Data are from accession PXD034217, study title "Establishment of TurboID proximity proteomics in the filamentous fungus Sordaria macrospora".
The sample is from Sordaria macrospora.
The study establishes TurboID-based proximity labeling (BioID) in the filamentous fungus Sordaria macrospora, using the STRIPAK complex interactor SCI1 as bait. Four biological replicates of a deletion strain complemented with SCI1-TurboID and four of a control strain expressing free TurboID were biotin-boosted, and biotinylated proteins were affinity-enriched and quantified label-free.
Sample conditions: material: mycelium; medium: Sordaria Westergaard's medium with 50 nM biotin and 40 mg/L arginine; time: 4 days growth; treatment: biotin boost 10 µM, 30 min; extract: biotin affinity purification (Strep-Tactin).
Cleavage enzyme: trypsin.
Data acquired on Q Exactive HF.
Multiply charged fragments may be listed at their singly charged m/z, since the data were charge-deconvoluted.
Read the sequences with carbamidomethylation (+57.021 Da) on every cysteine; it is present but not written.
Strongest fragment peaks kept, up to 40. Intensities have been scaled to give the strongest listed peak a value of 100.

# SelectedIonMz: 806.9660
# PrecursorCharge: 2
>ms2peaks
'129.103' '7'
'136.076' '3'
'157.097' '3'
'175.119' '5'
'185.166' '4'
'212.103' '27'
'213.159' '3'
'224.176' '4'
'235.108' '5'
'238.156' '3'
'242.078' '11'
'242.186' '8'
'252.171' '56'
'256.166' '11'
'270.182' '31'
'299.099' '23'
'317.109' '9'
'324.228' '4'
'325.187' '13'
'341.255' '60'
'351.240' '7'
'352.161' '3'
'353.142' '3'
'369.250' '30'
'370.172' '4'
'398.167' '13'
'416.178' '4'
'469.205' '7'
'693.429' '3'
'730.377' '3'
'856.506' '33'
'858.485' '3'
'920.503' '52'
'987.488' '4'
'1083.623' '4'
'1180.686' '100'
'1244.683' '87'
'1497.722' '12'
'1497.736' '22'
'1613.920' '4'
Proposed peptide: no peptide assigned